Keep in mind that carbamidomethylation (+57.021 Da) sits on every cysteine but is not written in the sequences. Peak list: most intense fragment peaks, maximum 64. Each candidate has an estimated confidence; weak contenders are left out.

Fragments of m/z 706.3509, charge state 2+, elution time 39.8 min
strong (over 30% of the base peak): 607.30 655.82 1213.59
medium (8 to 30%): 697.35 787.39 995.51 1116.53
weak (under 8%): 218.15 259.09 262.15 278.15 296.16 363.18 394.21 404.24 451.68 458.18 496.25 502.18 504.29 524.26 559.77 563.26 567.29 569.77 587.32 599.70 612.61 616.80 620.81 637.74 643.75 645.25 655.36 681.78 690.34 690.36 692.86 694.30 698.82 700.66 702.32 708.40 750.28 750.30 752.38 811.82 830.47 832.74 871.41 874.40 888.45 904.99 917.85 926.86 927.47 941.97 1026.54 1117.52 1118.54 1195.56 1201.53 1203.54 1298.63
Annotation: y(2)+ +SR 262.15 | y(4)+ +IE 504.29 | y(6)+ +AD 690.34 | y(7)+ +P 787.39 | y(8)+ +T 888.45 | y(10)+ +PM 1116.53 | y(11)+ +P 1213.59 | y(11)++ 607.30 | y(12)++ +P 655.82 | b(3)+ +TPP 296.16 | b(5)+ +PM 524.26 | y(8)-NH3+ 871.41 | y(11)-H2O+ 1195.56 | b(3)-H2O+ 278.15 | precursor-H2O++ 697.35
Best hit: TPPPMTPADIESR
Conf.: 99%
Other candidates: none in contention
Modifications: none
Precursor mass error: +4.2 ppm
Explained intensity: 57%
Cleavages seen: 8 of 12
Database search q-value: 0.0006
Precursor neutral mass: 1410.687 Da
Order not fixed by the main ion series: P4-M5, A8-D9, I10-E11, S12-R13

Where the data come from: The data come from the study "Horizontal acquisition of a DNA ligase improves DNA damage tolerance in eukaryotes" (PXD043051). The biological source of the sample is Adineta vaga. Recorded for this sample: material: whole animal soluble protein extract. Protease used: trypsin. Data acquired on timsTOF Pro.